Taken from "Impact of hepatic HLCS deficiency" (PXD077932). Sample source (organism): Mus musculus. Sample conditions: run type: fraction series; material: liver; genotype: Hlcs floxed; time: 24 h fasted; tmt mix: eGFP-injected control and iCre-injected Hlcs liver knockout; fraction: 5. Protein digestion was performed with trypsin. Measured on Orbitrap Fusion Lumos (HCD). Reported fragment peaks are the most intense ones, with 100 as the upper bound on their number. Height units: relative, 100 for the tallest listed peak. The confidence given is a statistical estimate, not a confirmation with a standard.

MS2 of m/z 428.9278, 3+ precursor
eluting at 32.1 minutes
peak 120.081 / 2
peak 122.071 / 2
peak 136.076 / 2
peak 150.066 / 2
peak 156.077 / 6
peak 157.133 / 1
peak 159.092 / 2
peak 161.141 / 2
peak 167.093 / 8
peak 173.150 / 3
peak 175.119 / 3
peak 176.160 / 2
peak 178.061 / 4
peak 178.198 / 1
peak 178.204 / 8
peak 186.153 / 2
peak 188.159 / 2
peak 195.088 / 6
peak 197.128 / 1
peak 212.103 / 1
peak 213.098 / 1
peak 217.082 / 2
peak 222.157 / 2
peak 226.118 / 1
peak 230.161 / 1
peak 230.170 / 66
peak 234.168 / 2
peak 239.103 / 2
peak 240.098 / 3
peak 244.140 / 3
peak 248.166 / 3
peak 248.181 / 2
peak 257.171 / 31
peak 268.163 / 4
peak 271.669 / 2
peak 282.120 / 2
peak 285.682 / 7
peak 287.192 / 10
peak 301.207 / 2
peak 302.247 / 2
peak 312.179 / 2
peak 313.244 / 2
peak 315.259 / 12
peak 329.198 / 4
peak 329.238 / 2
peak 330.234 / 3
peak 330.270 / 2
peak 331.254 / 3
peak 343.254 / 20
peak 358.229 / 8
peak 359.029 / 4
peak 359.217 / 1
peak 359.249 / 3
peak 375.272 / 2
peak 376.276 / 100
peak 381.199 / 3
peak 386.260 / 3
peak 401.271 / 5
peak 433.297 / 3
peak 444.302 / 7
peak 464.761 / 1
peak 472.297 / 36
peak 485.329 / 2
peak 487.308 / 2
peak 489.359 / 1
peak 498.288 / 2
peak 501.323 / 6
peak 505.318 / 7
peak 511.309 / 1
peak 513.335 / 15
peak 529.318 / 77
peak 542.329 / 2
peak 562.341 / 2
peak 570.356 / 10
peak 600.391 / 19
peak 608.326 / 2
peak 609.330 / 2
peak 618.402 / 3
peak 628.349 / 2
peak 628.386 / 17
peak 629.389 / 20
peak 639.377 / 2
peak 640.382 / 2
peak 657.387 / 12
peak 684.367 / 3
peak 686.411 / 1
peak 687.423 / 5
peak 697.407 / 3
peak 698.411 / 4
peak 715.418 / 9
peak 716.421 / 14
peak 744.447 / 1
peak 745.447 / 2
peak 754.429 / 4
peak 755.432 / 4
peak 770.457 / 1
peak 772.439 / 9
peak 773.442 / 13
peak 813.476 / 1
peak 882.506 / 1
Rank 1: [+229.1629]-LEGVSGHK[+229.1629]
Probability: 0.99
Could also be: none
Modified residues: a TMT 6/10/11-plex tag on the N-terminus and a TMT 6/10/11-plex tag on K8; Theoretical neutral mass: 1283.7603 Da; Matched intensity: 68%; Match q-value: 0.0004; Protein: Endoglin (Eng, Q63961); Location: 211-218; Taxon: Mus musculus; Observed mass: 1283.762 Da
Annotation: 376.276 y1 | 529.318 b3 | 230.170 intact tag | 472.297 b2 | 257.171 y2^2 | 343.254 b1 | 600.391 a4 | 628.386 b4 | 513.335 y2 | 315.259 a1 | 657.387 y4 | 570.356 y3 | 715.418 b5 | 772.439 b6 | 167.093 internal GH-28 | 285.682 y3^2 | 444.302 a2 | 501.323 a3 | 195.088 internal GH | 687.423 a5 | 754.429 b6-18 | 329.198 y4^2 | 359.249 y1-17 | 697.407 b5-18 | 282.120 internal SGH | 639.377 y4-18 | 744.447 a6 | 511.309 b3-18 | 813.476 y6